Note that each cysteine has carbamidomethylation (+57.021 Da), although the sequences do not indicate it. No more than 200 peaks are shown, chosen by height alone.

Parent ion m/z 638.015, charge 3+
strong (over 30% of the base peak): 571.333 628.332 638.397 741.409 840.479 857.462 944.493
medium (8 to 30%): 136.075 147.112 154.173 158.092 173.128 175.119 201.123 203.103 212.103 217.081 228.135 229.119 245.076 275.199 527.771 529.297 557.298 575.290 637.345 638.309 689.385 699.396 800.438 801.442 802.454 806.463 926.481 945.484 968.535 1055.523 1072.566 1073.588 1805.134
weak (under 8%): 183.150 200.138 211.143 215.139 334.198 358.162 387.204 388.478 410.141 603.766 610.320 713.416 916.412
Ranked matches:
#1 KGEEIAIVQSGTQPIWR (prob. 99%)
Formula: C85H138N24O26; Bond coverage: 10 of 16
Matched peaks:
158.092 y1-NH3+
175.119 y1+
183.150 internal PI-CO
200.138 internal VQ-CO
211.143 internal PI
228.135 internal VQ
527.771 y9-H2O++
529.297 a5+
557.298 b5+
571.333 y4+
610.320 b6-H2O+
628.332 b6+
699.396 y5+
713.416 a7+
741.409 b7+
800.438 y6+
801.442 y6+ isotope
840.479 b8+
857.462 y7+
926.481 y8-H2O+
944.493 y8+
968.535 b9+
1055.523 y9-NH3+
1072.566 y9+

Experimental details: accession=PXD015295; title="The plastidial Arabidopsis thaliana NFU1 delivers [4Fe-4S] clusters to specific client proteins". Material from Arabidopsis thaliana was analysed. Conditions of this sample: material: seedlings; time: 14 days; extract: anti-GFP co-immunoprecipitate. The proteins had been digested by trypsin. Instrument | Q Exactive. The software merged each recognised isotope cluster into one peak at charge 1.